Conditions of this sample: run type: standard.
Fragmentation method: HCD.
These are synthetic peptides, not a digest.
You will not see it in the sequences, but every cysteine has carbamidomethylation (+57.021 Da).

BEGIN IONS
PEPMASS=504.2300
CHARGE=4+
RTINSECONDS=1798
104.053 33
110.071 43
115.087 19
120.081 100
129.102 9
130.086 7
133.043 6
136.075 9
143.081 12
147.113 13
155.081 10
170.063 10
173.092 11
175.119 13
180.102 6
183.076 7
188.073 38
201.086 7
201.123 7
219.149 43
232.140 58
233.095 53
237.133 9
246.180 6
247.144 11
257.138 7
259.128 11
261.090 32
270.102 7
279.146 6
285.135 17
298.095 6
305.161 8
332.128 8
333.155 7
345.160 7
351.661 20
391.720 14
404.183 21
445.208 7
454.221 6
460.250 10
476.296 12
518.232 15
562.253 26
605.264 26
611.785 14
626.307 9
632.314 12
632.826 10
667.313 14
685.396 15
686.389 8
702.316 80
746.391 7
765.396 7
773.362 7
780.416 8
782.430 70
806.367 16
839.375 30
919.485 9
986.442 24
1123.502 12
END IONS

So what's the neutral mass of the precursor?
2012.891 Da; that is (m/z − 1.00728) times 4.

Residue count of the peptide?
19 residues in total.

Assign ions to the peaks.
* 175.119 = y1
* 232.140 = y2
* 518.232 = y5
* 605.264 = y6
* 702.316 = y7
* 351.661 = y7 2+
* 839.375 = y8
* 986.442 = y9
* 1123.502 = y10
* 562.253 = y10 2+
* 611.785 = y11 2+
* 806.367 = y15 2+
* 261.090 = b2
* 332.128 = b3
* 233.095 = a2
* 115.087 = int AA-CO
* 143.081 = int AA
* 173.092 = int EA-CO
* 183.076 = int EA-H2O
* 201.086 = int EA
* 237.133 = int VH
* 257.138 = int HF-CO
* 285.135 = int HF
* 333.155 = int GFQ
* 104.053 = immonium M
* 110.071 = immonium H
* 120.081 = immonium F

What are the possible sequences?
MEAAGGFQVHFHPSNGDGR
Estimated probability: 99%

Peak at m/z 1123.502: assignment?
m/z 1123.502 is assigned as y10, that is, the last 10 residues (HFHPSNGDGR), charge 1+.

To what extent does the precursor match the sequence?
Compared with the calculated m/z (504.2301), the error amounts to -0.1 ppm.

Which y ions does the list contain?
y1, y2, y5, y6, y7, y8, y9, y10, y11 and y15.

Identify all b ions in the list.
b2 and b3.